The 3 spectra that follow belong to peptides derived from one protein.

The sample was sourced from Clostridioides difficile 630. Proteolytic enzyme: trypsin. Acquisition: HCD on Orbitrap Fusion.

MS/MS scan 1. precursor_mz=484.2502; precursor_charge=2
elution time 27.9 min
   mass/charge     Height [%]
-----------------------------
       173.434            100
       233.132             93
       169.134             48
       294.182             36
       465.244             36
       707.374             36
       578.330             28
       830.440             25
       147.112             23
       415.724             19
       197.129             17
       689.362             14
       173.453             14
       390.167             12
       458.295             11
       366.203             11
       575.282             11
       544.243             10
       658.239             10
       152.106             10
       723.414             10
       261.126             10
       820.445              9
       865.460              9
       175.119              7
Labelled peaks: 147.112 -> y1 +K | 294.182 -> y2 +F | 465.244 -> y4 +GN | 578.330 -> y5 +L | 707.374 -> y6 +E | 820.445 -> y7 +I | 261.126 -> b2 +M(+15.99)I | 390.167 -> b3 +E | 689.362 -> y6-H2O | 197.129 -> b2-CH4SO | 233.132 -> a2
Best match: M(+15.99)IELGNFK
Estimated probability: 99%

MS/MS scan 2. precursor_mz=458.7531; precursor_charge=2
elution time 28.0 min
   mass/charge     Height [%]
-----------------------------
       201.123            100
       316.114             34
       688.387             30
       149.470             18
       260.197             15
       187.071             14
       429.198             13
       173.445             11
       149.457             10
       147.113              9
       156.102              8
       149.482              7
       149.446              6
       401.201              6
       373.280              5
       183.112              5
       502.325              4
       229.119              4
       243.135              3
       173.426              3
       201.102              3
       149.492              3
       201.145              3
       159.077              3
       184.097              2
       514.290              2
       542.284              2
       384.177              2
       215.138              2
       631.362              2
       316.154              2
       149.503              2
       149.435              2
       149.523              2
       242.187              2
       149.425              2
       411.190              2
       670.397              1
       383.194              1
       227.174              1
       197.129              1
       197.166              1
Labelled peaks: 147.113 -> y1 +K | 260.197 -> y2 +L | 373.280 -> y3 +I | 502.325 -> y4 +E | 631.362 -> y5 +E | 688.387 -> y6 +G | 229.119 -> b2 +DI | 242.187 -> y2-H2O | 201.123 -> a2 | 159.077 -> int GE-CO | 187.071 -> int GE | 215.138 -> int EI-CO | 227.174 -> int IL | 243.135 -> int EI | 316.114 -> int GEE | 429.198 -> int IGEE
Best match: DIGEEILK
Estimated probability: 99%

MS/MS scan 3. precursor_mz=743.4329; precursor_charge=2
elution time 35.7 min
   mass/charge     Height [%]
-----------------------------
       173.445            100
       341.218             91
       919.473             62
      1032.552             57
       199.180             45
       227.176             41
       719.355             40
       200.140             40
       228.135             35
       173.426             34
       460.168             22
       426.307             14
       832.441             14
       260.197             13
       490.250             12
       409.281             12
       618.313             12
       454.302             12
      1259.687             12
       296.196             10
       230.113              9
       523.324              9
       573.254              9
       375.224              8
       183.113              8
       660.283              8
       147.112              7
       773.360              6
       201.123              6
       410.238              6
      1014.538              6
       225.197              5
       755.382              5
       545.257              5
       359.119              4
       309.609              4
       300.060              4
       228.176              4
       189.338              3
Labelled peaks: 147.112 -> y1 +K | 260.197 -> y2 +I | 375.224 -> y3 +D | 490.250 -> y4 +D | 618.313 -> y5 +Q | 719.355 -> y6 +T | 832.441 -> y7 +I | 919.473 -> y8 +S | 1032.552 -> y9 +L | 1259.687 -> y11 +NI | 227.176 -> b2 +IL | 341.218 -> b3 +N | 454.302 -> b4 +I | 1014.538 -> y9-H2O | 199.180 -> a2 | 426.307 -> a4 | 183.113 -> int LS-H2O | 200.140 -> int LN-CO | 201.123 -> int LS | 228.135 -> int LN | 230.113 -> int TQ | 359.119 -> int QDD | 460.168 -> int TQDD
Best match: ILNILSITQDDIK
Estimated probability: 99%

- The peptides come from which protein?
  DNA-directed DNA polymerase (dnaX, Q18C99).

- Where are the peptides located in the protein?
  ILNILSITQDDIK (329-341), MIELGNFK (379-386), DIGEEILK (518-525).

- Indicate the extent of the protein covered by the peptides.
  Sequence coverage: 29/545 residues, 5%.